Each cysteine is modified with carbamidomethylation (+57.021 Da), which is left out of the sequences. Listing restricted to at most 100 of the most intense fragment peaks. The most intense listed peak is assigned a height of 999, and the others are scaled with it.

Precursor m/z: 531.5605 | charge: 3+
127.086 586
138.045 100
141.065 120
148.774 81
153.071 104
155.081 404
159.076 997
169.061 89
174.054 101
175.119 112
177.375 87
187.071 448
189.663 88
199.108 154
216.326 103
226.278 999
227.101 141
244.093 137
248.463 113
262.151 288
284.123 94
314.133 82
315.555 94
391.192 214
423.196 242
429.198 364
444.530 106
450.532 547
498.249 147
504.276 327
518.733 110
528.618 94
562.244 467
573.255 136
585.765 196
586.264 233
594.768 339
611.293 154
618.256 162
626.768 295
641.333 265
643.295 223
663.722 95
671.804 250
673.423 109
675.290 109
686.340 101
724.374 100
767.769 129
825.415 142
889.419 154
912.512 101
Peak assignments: a2 159.076 | y11+++ 450.532 | y9++ 562.244 | b2 187.071 | y10-CH4SO++ 594.768 | y4 504.276 | y10++ 626.768 | y2 262.151 | y5 641.333 | y11-CH4SO++ 643.295 | y3 391.192 | y10-NH3++ 618.256 | y7 889.419 | y7-CH4SO 825.415 | b3 244.093 | y1 175.119 | y8++ 518.733 | y11++ 675.290 | y6-CH4SO 724.374 | internal-GPE 284.123 | b2-H2O 169.061 | internal-PES 314.133
Leading candidate: DAGPESM[Oxidation]TM[Oxidation]HLESR
How sure: near certain
Modifications: oxidation on M7 and oxidation on M9; Molecular formula: C62H101N19O26S2; Taxon: Chlamydomonas reinhardtii; Observed mass: 1591.660 Da

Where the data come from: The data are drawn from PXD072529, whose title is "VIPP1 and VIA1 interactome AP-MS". The study's record names Synechocystis sp. PCC 6803 and Chlamydomonas reinhardtii. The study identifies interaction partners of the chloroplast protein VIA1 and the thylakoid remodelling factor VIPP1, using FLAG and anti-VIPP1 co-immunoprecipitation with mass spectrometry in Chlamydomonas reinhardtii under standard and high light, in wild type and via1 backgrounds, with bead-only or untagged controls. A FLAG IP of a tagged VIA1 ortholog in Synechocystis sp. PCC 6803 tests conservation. Experimental condition: extract: co-immunoprecipitation eluate, in-gel trypsin digest. The protease used was trypsin. Fragmentation technique: HCD.